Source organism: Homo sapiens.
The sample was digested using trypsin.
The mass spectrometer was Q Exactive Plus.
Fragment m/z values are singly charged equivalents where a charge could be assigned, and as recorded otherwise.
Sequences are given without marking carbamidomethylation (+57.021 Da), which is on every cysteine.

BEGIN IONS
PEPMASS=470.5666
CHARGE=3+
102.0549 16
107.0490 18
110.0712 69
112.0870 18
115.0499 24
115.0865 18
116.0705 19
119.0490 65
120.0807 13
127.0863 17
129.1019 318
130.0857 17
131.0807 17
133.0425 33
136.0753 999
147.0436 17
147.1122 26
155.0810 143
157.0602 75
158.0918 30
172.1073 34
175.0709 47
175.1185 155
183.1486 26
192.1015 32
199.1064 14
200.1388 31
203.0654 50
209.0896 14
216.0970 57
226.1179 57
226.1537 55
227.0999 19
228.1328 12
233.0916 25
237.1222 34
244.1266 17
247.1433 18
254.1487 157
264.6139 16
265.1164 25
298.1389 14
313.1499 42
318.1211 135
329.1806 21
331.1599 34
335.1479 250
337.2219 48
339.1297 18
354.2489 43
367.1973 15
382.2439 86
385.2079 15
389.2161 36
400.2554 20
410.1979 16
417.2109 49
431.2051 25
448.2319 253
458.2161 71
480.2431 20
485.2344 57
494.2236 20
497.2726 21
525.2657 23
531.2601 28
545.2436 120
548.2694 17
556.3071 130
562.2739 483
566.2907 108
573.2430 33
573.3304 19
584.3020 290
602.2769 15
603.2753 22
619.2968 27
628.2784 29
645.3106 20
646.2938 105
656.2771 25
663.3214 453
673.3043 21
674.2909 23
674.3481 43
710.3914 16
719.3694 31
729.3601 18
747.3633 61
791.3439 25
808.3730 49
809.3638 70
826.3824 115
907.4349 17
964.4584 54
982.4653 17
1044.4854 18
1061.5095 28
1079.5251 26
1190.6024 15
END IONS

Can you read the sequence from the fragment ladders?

A neutral mass of 1408.678 Da follows from the precursor at m/z 470.5666 with charge 3+.

y ions read from the C-terminal end; the starting point is water plus a proton (19.018):
y1 175.1185: +156.1007 = R
y2 335.1479: +160.0294 = C(+57.02)
y3 448.2319: +113.0840 = L/I
y4 562.2739: +114.0420 = N
y5 663.3214: +101.0475 = T
y6 826.3824: +163.0610 = Y
y ion 982.4653: +156.0829 = a gap that may be R, or G + V (this step gives no order)
y ion 1079.5251: +97.0598 = P
From the final y ion to the full peptide (MH+): 330.16 = an unresolved gap

We read the b series from the N-terminus, starting from a proton (1.007):
b2 203.0654: +202.0581 = a gap that may be A + M, or D + S (this step gives no order)
b3 331.1599: +128.0945 = K
b5 485.2344: +154.0745 = a gap that may be G + P (this step gives no order)
b6 584.3020: +99.0676 = V
b7 747.3633: +163.0613 = Y

Across the two ladders, b 485.2344 to the complement of y 982.4653: 57.01 = G

Sequence with mass gaps: [202.0581 Da]KPGVYTNLCR. Any L could be I.

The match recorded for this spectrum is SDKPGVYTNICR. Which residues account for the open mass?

202.0581: SD, 202.059 by calculation
The peptide's calculated mass is 1408.677 Da.

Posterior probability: 99%
Marked peaks:
112.0870: imm(R-NH3)
127.0863: int(PG-CO)
133.0425: imm(C(cam))
136.0753: imm(Y)
155.0810: int(PG)
158.0918: y1-NH3
175.0709: a2
175.1185: y1
200.1388: int(NI-CO)
203.0654: b2
216.0970: int(TN)
226.1537: int(KP)
228.1328: int(NI)
237.1222: int(YT-CO)
244.1266: int(DK)
254.1487: int(PGV)
265.1164: int(YT)
313.1499: b3-H2O
318.1211: y2-NH3
329.1806: int(TNI)
331.1599: b3
335.1479: y2
382.2439: int(KPGV)
410.1979: b4-H2O
417.2109: int(PGVY)
431.2051: y3-NH3
448.2319: y3
485.2344: b5
531.2601: y9-H2O 2+
545.2436: y4-NH3
556.3071: a6
562.2739: y4
566.2907: b6-H2O
584.3020: b6
645.3106: y5-H2O
646.2938: y5-NH3
663.3214: y5
719.3694: a7
729.3601: b7-H2O
747.3633: b7
808.3730: y6-H2O
809.3638: y6-NH3
826.3824: y6
907.4349: y7-H2O
964.4584: y8-H2O
982.4653: y8
1061.5095: y9-H2O
1079.5251: y9
1190.6024: y10-NH3